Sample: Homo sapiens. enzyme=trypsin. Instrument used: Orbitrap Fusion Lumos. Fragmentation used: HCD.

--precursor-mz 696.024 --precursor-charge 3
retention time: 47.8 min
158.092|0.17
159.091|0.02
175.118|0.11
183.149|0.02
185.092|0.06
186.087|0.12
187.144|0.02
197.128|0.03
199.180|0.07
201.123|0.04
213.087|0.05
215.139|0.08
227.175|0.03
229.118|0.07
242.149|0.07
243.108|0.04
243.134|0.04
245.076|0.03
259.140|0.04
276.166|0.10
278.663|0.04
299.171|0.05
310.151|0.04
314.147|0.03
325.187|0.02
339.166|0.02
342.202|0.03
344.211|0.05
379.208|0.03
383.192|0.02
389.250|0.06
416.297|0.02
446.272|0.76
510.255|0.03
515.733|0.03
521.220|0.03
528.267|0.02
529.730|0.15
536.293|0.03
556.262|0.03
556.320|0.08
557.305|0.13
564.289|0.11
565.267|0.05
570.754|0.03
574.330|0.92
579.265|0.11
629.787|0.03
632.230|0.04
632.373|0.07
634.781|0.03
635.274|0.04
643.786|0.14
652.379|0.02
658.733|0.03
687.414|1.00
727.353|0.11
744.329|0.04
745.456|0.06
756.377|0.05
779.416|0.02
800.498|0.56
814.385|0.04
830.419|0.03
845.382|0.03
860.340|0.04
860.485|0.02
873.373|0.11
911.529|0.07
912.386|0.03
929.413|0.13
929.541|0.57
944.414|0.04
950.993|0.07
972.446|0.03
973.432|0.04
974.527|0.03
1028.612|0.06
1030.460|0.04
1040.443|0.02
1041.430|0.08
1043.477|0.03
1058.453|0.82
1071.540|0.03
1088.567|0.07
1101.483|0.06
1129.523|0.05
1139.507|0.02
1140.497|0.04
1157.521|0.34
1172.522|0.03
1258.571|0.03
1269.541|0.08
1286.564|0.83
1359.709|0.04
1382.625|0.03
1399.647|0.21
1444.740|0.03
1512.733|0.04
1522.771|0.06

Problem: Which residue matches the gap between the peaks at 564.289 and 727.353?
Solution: Subtraction gives 163.064, which matches the residue mass of tyrosine (Y) (163.063).

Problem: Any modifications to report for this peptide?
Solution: No modifications to list.

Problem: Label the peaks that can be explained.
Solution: 175.118 y1 +R, 276.166 y2 +T, 389.250 y3 +L, 446.272 y4 +G, 574.330 y5 +Q, 687.414 y6 +I, 344.211 y6^2, 800.498 y7 +I, 929.541 y8 +E, 1028.612 y9 +V, 1359.709 y12 +SDE, 1522.771 y13 +Y, 830.419 y14^2 +H, 950.993 y17^2 +GAL, 186.087 b2 +NA, 243.108 b3 +G, 314.147 b4 +A, 564.289 b6 +LH, 727.353 b7 +Y, 814.385 b8 +S, 929.413 b9 +D, 1058.453 b10 +E, 529.730 b10^2, 1157.521 b11 +V, 579.265 b11^2, 1286.564 b12 +E, 643.786 b12^2, 1399.647 b13 +I, 1512.733 b14 +I, 259.140 y2-17, 556.320 y5-18, 557.305 y5-17, 278.663 y5-18^2, 911.529 y8-18, 912.386 b9-17, 1040.443 b10-18, 1041.430 b10-17, 521.220 b10-17^2, 1139.507 b11-18, 1140.497 b11-17, 570.754 b11-17^2, 1269.541 b12-17, 634.781 b12-18^2, 635.274 b12-17^2, 1382.625 b13-17, 158.092 a2, 536.293 a6, 1030.460 a10, 1129.523 a11, 1258.571 a12, 187.144 LT-28 internal, 197.128 LT-18 internal, 199.180 II-28 internal, 201.123 EV-28 internal, 215.139 LT internal, 227.175 II internal, 229.118 EV internal, 242.149 IQ internal, 243.134 EI internal, 245.076 DE internal, 299.171 IQG internal, 342.202 VEI internal, 379.208 GALH internal

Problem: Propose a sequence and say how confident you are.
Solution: NAGALHYSDEVEIIQGLTR
Estimated confidence: very strong, 99%

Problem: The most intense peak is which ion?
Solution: The annotation at m/z 687.414 is y6, which stands for the last 6 residues (IQGLTR), charge 1+.

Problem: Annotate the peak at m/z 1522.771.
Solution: You are looking at y13 at m/z 1522.771, which corresponds to the last 13 residues (YSDEVEIIQGLTR), charge 1+.